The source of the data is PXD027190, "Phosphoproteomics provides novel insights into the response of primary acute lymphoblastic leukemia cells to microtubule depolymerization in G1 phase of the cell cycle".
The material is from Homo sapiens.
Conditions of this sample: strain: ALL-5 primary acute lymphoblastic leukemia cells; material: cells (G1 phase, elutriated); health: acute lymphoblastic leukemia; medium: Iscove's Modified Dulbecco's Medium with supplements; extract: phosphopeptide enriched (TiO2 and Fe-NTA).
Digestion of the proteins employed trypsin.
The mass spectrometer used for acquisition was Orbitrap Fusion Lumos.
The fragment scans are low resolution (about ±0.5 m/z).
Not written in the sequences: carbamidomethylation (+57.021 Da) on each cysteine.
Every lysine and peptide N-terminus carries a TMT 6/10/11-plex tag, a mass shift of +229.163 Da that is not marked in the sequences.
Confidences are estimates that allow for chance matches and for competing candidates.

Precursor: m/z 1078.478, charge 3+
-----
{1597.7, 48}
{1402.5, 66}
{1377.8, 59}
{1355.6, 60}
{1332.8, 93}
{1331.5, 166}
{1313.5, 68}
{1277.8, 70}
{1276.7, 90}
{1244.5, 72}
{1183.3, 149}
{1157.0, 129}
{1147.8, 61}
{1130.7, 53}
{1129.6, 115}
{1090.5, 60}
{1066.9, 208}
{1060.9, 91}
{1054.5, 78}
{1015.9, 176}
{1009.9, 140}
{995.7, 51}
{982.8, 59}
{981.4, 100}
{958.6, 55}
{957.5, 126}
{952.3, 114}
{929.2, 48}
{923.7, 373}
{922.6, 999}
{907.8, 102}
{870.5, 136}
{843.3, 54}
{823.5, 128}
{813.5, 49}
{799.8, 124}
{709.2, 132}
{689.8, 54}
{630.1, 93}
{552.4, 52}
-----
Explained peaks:
552.4	y4
813.5	y6
823.5	b5
843.3	b14++
870.5	y7
907.8	b15-H2O++
922.6	b6
923.7	b6 13C
929.2	y17++
952.3	b16++
957.5	y8
958.6	y8 13C
995.7	b17++
1054.5	y9-H2O
1090.5	b8
1129.6	y10
1130.7	y10 13C
1147.8	y22-H2O++
1244.5	y11
1276.7	b10
1277.8	b10 13C
1313.5	y12-H2O
1331.5	y12
1332.8	b24-H2O++
1402.5	y13
Leading candidate: YSDVEVPASVTGYSFASDGDSGTCS[Phospho]PLR
Reliability: 95%
Alternatives: none found
Formula: C132[13C]4H207N33[15N]O53PS | Monoisotopic mass: 3232.4111 Da | Share of listed intensity explained: 67% | Cleavages seen: 14 of 27 | Species: Homo sapiens | Neutral mass: 3232.412 Da | Residues whose order the peaks leave open: Y1-E5, P7-A8, S9-V10, G12-S14, G19-D20, T23-C24, S25-R28